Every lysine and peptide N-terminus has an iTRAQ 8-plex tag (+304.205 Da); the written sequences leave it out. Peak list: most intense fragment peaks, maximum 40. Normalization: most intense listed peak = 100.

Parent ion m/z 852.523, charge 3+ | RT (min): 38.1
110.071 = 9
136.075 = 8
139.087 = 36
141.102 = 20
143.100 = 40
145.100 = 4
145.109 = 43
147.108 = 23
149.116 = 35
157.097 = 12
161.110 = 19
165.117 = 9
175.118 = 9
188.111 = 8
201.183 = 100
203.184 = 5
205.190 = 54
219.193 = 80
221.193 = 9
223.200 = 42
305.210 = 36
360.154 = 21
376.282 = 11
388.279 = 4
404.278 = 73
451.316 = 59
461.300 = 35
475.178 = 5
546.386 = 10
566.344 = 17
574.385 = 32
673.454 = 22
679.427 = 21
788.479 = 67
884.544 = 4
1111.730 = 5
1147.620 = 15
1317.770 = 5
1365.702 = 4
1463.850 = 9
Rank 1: VGIVDPFDLALKLDK
Est. probability: 99%
Theoretical neutral mass: 2554.5502 Da
Protein: Arsenite methyltransferase (A0A3Q1GGK5)
Protein positions: 343-357
Species: Acanthochromis polyacanthus
Neutral mass: 2554.547 Da
Interpreted peaks:
| m/z | ion |
|---|---|
| 305.210 | intact tag |
| 360.154 | int. DPF |
| 376.282 | a1 |
| 404.278 | b1 |
| 451.316 | y1 |
| 461.300 | b2 |
| 475.178 | int. DPFD |
| 546.386 | a3 |
| 566.344 | y2 |
| 574.385 | b3 |
| 673.454 | b4 |
| 679.427 | y3 |
| 788.479 | b5 |
| 884.544 | y10^2 |
| 1111.730 | y4 |
| 1147.620 | b8 |

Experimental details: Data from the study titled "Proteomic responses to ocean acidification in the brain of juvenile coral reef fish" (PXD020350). The sample was sourced from Acanthochromis polyacanthus. The sample: material: whole brain; time: juvenile, 5 weeks old; extract: protein, tryptic peptides, SCX fractionated; mixed channels: control and elevated CO2 (short-term, long-term, inter-generational) for sensitive and tolerant parental phenotypes. The proteins had been digested by trypsin. The peptides were measured on Q Exactive HF.